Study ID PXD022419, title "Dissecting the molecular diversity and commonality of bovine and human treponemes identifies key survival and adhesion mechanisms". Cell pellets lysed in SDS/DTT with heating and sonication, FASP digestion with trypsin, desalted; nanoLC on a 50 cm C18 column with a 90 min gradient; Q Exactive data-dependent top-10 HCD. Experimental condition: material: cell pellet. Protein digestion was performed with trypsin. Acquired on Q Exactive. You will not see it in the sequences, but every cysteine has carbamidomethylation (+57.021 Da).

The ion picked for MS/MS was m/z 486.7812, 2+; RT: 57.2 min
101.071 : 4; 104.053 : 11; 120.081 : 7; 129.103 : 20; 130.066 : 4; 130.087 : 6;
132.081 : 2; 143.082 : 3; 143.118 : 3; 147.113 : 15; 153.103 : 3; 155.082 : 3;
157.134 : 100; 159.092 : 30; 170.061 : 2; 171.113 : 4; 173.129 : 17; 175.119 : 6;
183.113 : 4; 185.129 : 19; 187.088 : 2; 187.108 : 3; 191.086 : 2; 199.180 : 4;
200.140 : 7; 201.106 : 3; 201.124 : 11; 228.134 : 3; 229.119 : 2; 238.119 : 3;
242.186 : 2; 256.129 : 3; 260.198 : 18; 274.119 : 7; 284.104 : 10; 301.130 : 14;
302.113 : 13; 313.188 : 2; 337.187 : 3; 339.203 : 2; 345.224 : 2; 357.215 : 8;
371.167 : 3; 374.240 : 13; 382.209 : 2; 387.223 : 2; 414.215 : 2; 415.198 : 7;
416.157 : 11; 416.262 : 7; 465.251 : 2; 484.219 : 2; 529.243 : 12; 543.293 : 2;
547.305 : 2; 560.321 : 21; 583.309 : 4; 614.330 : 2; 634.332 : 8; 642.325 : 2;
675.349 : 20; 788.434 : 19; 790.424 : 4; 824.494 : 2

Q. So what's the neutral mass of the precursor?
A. 971.548 Da, calculated as (m/z − 1.00728) × 2.

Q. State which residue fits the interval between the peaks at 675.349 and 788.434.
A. gap=113.085; residue=leucine or isoleucine (L/I); residue mass=113.084

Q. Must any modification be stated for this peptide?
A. No, none to report.

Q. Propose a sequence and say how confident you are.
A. AILDWNLK - 0.99

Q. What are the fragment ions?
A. 147.113 y1 | 260.198 y2 | 374.240 y3 | 560.321 y4 | 675.349 y5 | 788.434 y6 | 185.129 b2 | 129.103 y1-H2O | 130.087 y1-NH3 | 242.186 y2-H2O | 357.215 y3-NH3 | 543.293 y4-NH3 | 157.134 a2 | 200.140 NL-CO internal | 201.124 LD-CO internal | 228.134 NL internal | 229.119 LD internal | 274.119 DW-CO internal | 301.130 WN internal | 302.113 DW internal | 414.215 WNL internal | 415.198 LDW internal | 416.157 DWN internal | 529.243 LDWN internal | 159.092 immonium W
Likely co-fragmented peptide: LGANAMLGVSMAVAR (3+), giving 171.113 b2 | 175.119 y1 | 345.224 y3 | 416.262 y4 | 547.305 y5 | 634.332 y6 | 790.424 y8